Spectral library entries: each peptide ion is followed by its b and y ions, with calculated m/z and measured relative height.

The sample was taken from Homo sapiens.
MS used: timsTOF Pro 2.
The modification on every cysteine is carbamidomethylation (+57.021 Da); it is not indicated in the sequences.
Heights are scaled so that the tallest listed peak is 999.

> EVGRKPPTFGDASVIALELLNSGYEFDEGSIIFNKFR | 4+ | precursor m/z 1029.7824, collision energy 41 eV
469.285	569	y7^2
541.311	164	y9^2
564.325	266	y4
570.336	291	b5
592.807	923	b11^2
628.325	999	b12^2
671.841	480	b13^2
721.375	392	b14^2
764.441	493	b7
777.917	670	b15^2
813.436	771	b16^2
824.478	329	y6
869.978	139	b17^2
882.933	266	y14^2
911.444	139	y15^2
934.499	278	b18^2
991.041	405	b19^2
1011.981	278	y17^2
1047.583	278	b20^2
1068.523	455	y18^2
1081.615	139	y9
1125.066	316	y19^2
1176.632	126	b23^2
1184.606	936	b11
1189.587	392	y20^2
1210.658	139	y10
1246.129	430	y21^2
1338.189	152	y23^2
1342.675	152	b13
1387.724	329	y24^2
1431.240	278	y25^2
1453.732	619	b27^2
1518.253	619	b28^2

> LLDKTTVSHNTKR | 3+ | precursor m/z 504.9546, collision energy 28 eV
328.185	354	y5^2
371.701	379	y6^2
404.262	360	y3
471.759	386	y8^2
498.280	70	b9^2
518.305	316	y4
522.283	999	y9^2
555.301	247	b10^2
571.345	291	b5
586.331	158	y10^2
605.825	348	b11^2
643.844	411	y11^2
655.363	70	y5
700.386	455	y12^2
742.395	209	y6
841.464	367	y7
942.512	63	y8
1043.559	76	y9

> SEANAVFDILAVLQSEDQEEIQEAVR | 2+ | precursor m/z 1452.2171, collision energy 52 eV
474.267	999	y4
947.447	845	b9
1131.568	500	b11
1216.580	384	y10
1343.721	384	b13
1471.779	423	b14
1560.714	922	y13

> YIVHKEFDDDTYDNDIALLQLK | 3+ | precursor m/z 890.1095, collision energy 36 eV
260.197	141	y2
277.155	179	b2
388.255	468	y3
501.340	340	y4
513.282	250	b4
516.761	999	b8^2
574.275	448	b9^2
614.424	487	y5
631.788	275	b10^2
641.377	147	b5
653.356	224	y11^2
682.312	371	b11^2
685.461	519	y6
763.844	147	b12^2
770.420	135	b6
798.545	70	y7
821.357	403	b13^2
878.378	135	b14^2
913.572	173	y8
935.892	64	b15^2
992.434	135	b16^2
1027.615	64	y9
1027.953	192	b17^2
1032.515	179	b8
1078.523	211	y18^2
1084.495	224	b18^2
1142.642	397	y10
1147.053	269	y19^2
1147.542	243	b9
1196.587	224	y20^2
1262.569	474	b10
1305.705	301	y11
1363.616	141	b11
1406.753	141	y12
1521.780	70	y13

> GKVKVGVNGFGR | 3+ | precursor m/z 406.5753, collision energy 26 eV
232.140	527	y2
379.209	622	y3
413.287	719	b4
436.230	459	y4
467.267	322	y9^2
516.801	486	y10^2
522.303	137	b11^2
550.273	999	y5
569.377	150	b6
649.342	185	y6
706.363	602	y7
805.432	150	y8

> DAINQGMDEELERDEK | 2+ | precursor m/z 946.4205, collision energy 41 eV
187.071	999	b2
276.155	476	y2
300.155	891	b3
391.182	738	y3
414.198	154	b4
542.257	154	b5
547.283	860	y4
599.278	154	b6
676.326	507	y5
789.410	476	y6
845.346	968	b8
918.453	154	y7
1047.495	353	y8
1162.522	307	y9
1350.584	738	y11
1592.686	154	y13
1616.686	476	b14

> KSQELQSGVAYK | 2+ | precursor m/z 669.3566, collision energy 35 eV
381.213	999	y3
473.235	595	b4
624.335	690	y6
752.394	476	y7
865.478	951	y8
957.500	238	b9
994.520	856	y9
1209.611	833	y11

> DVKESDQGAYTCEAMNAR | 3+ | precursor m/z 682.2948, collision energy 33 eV
246.156	628	y2
360.199	785	y3
465.712	642	b9^2
472.240	171	b4
491.239	157	y4
562.277	799	y5
597.767	143	b11^2
674.299	285	b6
691.319	999	y6
802.358	528	b7
851.350	742	y7
859.379	143	b8
952.398	514	y8
1093.480	500	b10
1194.527	143	b11

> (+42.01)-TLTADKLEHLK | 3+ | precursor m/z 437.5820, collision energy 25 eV
260.197	846	y2
384.242	999	y6^2
397.256	599	y3
441.756	646	y7^2
477.274	118	y8^2
544.261	823	b5
767.477	917	y6

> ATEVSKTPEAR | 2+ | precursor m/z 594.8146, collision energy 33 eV
375.199	630	y3
472.251	506	y4
573.299	999	y5
701.394	479	y6
788.426	547	y7
1016.537	438	y9

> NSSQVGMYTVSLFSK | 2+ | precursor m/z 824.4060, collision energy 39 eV
202.082	101	b2
234.145	51	y2
289.114	183	b3
381.213	568	y3
417.173	446	b4
494.297	218	y4
516.241	756	b5
573.263	203	b6
581.329	720	y5
680.398	249	y6
781.445	193	y7
867.367	51	b8
944.509	477	y8
1075.549	152	y9
1132.571	999	y10
1231.639	284	y11
1359.698	228	y12
1414.667	167	b13
1446.730	203	y13